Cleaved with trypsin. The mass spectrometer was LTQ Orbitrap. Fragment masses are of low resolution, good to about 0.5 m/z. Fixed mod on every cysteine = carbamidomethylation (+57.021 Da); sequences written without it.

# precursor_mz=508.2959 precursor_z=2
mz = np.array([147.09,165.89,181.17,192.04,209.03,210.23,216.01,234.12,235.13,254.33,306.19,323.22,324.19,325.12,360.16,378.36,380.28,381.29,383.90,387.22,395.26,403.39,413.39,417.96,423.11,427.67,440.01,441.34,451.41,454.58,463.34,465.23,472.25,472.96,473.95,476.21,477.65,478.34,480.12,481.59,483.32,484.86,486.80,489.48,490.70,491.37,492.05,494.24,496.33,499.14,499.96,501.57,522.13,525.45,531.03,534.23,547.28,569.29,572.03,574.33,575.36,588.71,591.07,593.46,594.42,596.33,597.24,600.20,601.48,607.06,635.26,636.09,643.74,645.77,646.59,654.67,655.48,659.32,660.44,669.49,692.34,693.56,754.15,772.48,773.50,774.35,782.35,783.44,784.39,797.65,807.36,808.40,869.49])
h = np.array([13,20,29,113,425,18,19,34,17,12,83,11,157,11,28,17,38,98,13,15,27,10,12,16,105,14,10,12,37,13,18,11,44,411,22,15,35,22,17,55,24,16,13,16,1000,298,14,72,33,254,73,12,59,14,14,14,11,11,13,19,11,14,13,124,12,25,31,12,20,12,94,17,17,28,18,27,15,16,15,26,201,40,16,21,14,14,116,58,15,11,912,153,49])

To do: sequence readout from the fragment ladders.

With m/z 508.2959 and charge 2+, the precursor has a neutral mass of 1014.577 Da.

y series, read from the C-terminus, beginning at water plus a proton (19.018):
y2 234.12: +215.10 = a gap that fits K/Q + S, or N + T (order open)
y3 381.29: +147.17 = F
y5 593.46: +212.17 = a gap that fits D + P, or L/I + V (order open)
y6 692.34: +98.88 = V
y7 807.36: +115.02 = D
Going from the last y ion to the whole peptide (MH+): 208.22 = a gap that fits A + H (order open)

The b-ion series, read from the N-terminus, with a start of 1.007 (one proton):
b2 209.03: +208.02 = a gap that fits A + H (order open)
b3 324.19: +115.16 = D
b4 423.11: +98.92 = V
b5 522.13: +99.02 = V
b6 635.26: +113.13 = L/I
b7 782.35: +147.09 = F
b8 869.49: +87.14 = S
What remains between the final b ion and the whole peptide (MH+, less water)? 128.08 = K/Q

What the steps support is <208.02>DVVLFS(K/Q); they leave the rest open. L stands for leucine or isoleucine, which have the same mass.

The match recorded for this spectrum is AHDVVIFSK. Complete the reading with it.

Gap 208.02 -> AH (208.096)
Peptide mass: 1014.550 Da (calculated).

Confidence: 0.99
Ions assigned: y2 (234.12) | y3 (381.29) | y5 (593.46) | y6 (692.34) | y7 (807.36) | y8++ (472.96) | b2 (209.03) | b3 (324.19) | b4 (423.11) | b5 (522.13) | b6 (635.26) | b7 (782.35) | b8 (869.49) | b2-NH3 (192.04) | b3-H2O (306.19) | a2 (181.17) | p-H2O++ (499.14) | y5 iso1 (594.42) | b6 iso1 (636.09) | b7 iso1 (783.44) | y7 iso1 (808.40)